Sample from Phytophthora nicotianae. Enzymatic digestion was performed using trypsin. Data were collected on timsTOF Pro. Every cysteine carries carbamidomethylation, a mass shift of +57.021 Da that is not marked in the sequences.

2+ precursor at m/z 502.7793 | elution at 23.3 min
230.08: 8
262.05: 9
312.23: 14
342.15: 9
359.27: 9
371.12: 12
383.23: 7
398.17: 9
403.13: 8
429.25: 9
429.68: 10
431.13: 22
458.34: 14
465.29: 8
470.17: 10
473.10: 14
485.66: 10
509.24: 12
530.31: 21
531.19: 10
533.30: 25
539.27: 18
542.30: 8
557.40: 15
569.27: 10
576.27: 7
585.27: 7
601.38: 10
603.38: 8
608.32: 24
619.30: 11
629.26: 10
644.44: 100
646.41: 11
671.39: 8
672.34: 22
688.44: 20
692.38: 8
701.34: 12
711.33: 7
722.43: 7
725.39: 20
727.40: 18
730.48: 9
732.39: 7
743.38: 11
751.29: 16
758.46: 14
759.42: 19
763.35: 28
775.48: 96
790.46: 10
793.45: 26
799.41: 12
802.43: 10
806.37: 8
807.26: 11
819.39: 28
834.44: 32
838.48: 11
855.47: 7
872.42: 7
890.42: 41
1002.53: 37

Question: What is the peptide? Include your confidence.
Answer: {"DNMSVVIVK": 0.99}

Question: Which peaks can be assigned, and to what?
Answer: 230.08 (b2) | 359.27 (y3) | 431.13 (b4-NH3) | 458.34 (y4) | 557.40 (y5) | 629.26 (b6-NH3) | 644.44 (y6) | 758.46 (y7-NH3) | 775.48 (y7)

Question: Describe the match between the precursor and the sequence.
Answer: Compared with the calculated m/z (502.7759), the error amounts to +6.8 ppm.